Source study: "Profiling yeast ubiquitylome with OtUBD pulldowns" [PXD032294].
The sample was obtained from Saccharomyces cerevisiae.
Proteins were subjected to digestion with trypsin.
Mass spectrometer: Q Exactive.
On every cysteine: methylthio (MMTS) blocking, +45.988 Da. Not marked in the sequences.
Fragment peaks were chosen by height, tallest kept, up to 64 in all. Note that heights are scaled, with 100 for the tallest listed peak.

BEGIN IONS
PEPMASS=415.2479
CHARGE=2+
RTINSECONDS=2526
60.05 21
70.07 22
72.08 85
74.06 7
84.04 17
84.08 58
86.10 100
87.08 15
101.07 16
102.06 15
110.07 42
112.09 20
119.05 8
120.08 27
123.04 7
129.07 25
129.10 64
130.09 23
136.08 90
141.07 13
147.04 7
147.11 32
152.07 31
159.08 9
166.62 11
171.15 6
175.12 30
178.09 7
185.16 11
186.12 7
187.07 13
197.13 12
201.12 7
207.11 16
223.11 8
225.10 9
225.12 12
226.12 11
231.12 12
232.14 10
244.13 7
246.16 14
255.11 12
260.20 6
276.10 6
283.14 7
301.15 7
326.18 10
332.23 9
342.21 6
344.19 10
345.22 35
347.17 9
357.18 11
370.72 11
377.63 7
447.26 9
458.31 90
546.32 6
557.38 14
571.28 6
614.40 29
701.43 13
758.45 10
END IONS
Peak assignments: {"y1": 175.12, "y2": 246.16, "y3": 345.22, "y4": 458.31, "y5": 557.38, "y6": 614.40, "y7": 701.43, "y8": 758.45, "b2": 129.07, "y7-H2O(2+)": 342.21, "y8-H2O(2+)": 370.72, "b4-H2O": 255.11, "a2": 101.07, "internal-SGV-H2O": 226.12, "internal-SGV": 244.13, "imm. S": 60.05, "imm. V": 72.08, "imm. L/I": 86.10, "imm. R-NH3": 112.09}
Peptide call: AGSGVIVAR, 99%
Modified residues: none
Precursor error: -0.6 ppm
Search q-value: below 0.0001
Measured neutral mass: 828.481 Da